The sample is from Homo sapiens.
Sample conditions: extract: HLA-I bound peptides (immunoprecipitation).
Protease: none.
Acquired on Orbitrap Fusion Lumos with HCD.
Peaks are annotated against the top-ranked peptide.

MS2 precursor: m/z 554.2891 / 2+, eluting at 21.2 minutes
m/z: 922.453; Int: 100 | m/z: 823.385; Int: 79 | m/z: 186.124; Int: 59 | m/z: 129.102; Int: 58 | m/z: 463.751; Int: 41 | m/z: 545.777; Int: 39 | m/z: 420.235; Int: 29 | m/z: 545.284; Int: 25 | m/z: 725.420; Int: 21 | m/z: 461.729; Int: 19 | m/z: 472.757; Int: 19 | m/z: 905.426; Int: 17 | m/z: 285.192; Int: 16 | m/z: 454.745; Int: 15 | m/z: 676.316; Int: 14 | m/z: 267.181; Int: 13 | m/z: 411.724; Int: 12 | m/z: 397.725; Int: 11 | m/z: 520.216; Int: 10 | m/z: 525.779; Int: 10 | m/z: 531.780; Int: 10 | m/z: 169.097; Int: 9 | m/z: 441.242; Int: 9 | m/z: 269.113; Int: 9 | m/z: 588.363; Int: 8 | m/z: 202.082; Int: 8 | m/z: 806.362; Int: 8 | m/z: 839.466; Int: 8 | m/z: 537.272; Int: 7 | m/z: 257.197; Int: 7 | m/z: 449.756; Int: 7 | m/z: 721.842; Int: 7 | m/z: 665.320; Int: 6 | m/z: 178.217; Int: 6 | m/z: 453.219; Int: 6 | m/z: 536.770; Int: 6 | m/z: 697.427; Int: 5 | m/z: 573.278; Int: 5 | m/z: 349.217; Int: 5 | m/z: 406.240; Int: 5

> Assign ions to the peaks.
269.113 (y2), 520.216 (y4), 676.316 (y5), 823.385 (y6), 922.453 (y7), 461.729 (y7++), 525.779 (y8++), 186.124 (b2), 285.192 (b3), 588.363 (b5), 725.420 (b6), 839.466 (b7), 420.235 (b7++), 463.751 (b8++), 806.362 (y6-NH3), 905.426 (y7-NH3), 453.219 (y7-NH3++), 169.097 (b2-NH3), 267.181 (b3-H2O), 411.724 (b7-NH3++), 454.745 (b8-H2O++), 257.197 (a3), 697.427 (a6), 545.284 (precursor-H2O++), 545.777 (precursor-NH3++), 202.082 (int(NS))

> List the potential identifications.
GKVFRHNSY
Estimated confidence: 99%